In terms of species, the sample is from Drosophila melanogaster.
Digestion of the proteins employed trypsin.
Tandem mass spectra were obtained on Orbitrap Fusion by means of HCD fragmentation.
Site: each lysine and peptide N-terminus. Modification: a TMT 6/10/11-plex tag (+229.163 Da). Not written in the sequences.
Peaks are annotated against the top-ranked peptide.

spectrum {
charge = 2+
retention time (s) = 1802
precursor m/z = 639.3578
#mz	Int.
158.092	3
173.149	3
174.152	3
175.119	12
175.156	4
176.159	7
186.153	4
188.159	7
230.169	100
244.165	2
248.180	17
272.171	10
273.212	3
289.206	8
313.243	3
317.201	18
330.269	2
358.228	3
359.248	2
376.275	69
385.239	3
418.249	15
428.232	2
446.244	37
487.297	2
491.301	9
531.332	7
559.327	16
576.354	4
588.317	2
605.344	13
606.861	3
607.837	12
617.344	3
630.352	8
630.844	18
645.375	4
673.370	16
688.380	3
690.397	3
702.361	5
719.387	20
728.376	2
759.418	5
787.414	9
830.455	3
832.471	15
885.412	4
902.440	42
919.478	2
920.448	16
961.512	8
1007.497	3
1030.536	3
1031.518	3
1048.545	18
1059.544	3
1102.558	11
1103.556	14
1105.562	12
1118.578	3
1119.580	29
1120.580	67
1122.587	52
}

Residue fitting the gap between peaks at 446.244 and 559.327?
The gap equals 113.083 and corresponds to leucine or isoleucine (L/I), which has a residue mass of 113.084.

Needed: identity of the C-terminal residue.
Lysine, K.

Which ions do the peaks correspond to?
y1 at 376.275, y2 at 491.301, y3 at 605.344, y4 at 719.387, y5 at 832.471, y6 at 961.512, b1 at 317.201, b2 at 446.244, b3 at 559.327, b4 at 673.370, b5 at 787.414, b6 at 902.440, y1-NH3 at 359.248, y3-NH3 at 588.317, y4-NH3 at 702.361, b2-H2O at 428.232, b6-NH3 at 885.412, a1 at 289.206, a2 at 418.249, a3 at 531.332, a4 at 645.375, a5 at 759.418, p-H2O 2+ at 630.352, p-NH3 2+ at 630.844, cleaved tag at 230.169

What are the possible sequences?
SELNNDK
Certainty: very high

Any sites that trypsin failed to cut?
Zero.